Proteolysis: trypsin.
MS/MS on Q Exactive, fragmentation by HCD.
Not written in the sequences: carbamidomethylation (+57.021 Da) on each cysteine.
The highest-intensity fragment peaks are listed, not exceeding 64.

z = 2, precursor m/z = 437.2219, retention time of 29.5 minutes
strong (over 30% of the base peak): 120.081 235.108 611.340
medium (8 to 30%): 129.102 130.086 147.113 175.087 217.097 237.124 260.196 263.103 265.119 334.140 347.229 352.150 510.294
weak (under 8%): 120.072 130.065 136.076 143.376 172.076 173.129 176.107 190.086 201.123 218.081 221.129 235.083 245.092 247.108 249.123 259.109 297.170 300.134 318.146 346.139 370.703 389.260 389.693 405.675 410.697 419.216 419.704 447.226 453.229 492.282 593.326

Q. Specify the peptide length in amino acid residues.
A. Number of residues: 7.

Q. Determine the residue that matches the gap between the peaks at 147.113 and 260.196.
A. The distance between the peaks is 113.083, which fits the residue mass of leucine or isoleucine (L/I), 113.084.

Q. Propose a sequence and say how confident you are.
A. DFTYSLK (confidence 98%)

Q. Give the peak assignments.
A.
120.081 → imm. F
129.102 → y1-H2O
130.086 → y1-NH3
136.076 → imm. Y
147.113 → y1
173.129 → int. SL-CO
201.123 → int. SL
221.129 → int. FT-CO
235.108 → a2
237.124 → int. TY-CO
245.092 → b2-H2O
247.108 → int. TY-H2O
249.123 → int. FT
260.196 → y2
263.103 → b2
265.119 → int. TY
297.170 → y5-H2O++
334.140 → int. TYS-H2O
346.139 → b3-H2O
347.229 → y3
352.150 → int. TYS
370.703 → y6-H2O++
492.282 → y4-H2O
510.294 → y4
593.326 → y5-H2O
611.340 → y5